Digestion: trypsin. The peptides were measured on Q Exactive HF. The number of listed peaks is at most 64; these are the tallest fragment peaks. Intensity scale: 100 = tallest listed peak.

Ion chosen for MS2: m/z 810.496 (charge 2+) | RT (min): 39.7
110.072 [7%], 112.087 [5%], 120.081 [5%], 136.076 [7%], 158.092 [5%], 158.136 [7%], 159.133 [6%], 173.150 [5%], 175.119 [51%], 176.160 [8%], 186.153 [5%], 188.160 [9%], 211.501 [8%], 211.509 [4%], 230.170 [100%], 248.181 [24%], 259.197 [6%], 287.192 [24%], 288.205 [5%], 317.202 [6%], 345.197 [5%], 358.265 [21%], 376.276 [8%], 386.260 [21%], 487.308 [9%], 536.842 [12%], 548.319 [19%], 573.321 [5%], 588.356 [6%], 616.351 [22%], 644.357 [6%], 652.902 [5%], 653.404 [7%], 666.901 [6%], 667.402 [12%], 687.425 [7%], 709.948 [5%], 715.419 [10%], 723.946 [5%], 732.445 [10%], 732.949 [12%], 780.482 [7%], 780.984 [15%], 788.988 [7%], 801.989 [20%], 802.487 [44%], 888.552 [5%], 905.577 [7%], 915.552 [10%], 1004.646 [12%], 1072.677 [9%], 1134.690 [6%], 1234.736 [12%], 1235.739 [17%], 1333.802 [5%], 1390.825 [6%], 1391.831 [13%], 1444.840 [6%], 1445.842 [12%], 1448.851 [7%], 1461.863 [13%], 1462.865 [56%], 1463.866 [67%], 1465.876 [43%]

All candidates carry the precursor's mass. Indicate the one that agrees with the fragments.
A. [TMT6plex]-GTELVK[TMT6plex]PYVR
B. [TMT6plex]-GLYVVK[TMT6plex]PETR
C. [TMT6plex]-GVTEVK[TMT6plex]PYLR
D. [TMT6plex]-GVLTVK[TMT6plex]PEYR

[TMT6plex]-GVTEVK[TMT6plex]PYLR, candidate C. Compare the matched b and y ions: 4 for A, 4 for B, 16 for C and 6 for D.

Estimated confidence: 0.99
Explained peaks:
immonium R-NH3: 112.087
immonium Y: 136.076
y1-NH3: 158.092
y1: 175.119
whole tag: 230.170
a1: 259.197
b1: 287.192
y2: 288.205
a2: 358.265
b2: 386.260
b3: 487.308
b6++: 536.842
y4: 548.319
a4: 588.356
b4: 616.351
b8++: 666.901
y9++: 667.402
a5: 687.425
b5: 715.419
precursor-NH3++: 801.989
y5-NH3: 888.552
y5: 905.577
y6: 1004.646
b6: 1072.677
y8: 1234.736
y8 isotope: 1235.739
y9: 1333.802